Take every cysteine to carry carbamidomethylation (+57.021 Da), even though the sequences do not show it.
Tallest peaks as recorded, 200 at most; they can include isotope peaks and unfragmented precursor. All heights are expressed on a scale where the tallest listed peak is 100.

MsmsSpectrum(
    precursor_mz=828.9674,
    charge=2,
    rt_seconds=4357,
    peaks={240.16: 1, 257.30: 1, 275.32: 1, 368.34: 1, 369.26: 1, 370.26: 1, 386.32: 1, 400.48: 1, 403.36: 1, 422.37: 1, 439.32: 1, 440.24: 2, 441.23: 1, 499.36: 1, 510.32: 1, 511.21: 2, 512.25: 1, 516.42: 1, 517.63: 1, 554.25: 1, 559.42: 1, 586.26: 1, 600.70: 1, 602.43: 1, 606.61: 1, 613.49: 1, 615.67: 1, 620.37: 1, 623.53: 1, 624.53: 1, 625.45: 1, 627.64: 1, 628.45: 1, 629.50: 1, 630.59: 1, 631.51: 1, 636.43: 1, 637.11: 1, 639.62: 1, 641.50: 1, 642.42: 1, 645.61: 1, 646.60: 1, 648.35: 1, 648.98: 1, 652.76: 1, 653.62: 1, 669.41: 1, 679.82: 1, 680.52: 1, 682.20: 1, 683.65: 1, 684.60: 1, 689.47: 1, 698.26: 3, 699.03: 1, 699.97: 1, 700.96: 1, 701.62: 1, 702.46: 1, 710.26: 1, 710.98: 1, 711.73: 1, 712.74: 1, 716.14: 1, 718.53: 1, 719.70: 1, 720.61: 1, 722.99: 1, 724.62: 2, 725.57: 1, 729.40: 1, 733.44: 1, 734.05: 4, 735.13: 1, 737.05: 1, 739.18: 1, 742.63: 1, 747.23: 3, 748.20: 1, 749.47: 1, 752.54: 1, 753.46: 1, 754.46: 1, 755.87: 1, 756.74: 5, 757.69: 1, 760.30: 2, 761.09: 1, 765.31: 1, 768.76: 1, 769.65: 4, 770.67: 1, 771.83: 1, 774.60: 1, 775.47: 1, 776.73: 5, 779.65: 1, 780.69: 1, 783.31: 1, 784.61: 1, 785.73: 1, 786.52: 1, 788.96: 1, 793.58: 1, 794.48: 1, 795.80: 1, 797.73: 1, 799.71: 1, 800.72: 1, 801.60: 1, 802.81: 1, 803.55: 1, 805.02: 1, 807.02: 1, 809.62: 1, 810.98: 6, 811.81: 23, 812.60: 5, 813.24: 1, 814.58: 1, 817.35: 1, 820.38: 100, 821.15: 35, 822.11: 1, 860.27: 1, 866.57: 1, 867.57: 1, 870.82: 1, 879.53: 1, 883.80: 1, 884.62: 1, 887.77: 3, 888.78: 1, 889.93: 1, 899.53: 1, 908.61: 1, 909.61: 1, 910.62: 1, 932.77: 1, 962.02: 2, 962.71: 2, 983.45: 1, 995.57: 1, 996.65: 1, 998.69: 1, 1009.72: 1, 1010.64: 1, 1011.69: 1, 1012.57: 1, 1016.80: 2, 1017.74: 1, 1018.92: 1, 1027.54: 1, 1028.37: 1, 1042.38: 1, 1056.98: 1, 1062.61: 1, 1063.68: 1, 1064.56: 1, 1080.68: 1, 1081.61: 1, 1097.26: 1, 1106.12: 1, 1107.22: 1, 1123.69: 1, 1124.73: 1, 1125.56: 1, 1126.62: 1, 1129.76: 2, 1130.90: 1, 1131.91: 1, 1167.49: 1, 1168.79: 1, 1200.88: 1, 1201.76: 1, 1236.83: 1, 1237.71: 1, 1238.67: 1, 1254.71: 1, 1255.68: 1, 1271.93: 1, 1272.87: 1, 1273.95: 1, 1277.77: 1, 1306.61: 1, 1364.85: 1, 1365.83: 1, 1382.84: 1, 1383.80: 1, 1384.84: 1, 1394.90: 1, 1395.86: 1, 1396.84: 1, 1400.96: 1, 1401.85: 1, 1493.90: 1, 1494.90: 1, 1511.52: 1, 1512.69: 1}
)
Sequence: QQEAALELEELKKK
Probability correct: 90%
PTMs: none; Mass error: +6.5 ppm; Matched intensity: 36%; Bonds covered: 1 of 13; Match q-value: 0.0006; Source protein: Caldesmon (CALD1, Q05682); Stretches of unproven order: Q1-E7, L8-K14
Peak annotations: {"511.21": "b(5)-NH3", "512.25": "b(5)-NH3+i", "747.23": "b(13)-H2O^2", "820.38": "precursor-H2O^2", "887.77": "y(7)", "888.78": "y(7)+i"}

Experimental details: The sample comes from Homo sapiens. Recorded for this sample: material: carotid atherosclerotic plaque tissue; clinical group: carotid atherosclerosis; method: SDS-PAGE in-gel tryptic digest, label-free LC-MS/MS; fraction: gel band 4. Digestion: trypsin. Ions fragmented via CID. The fragment scans are low resolution (about ±0.5 m/z).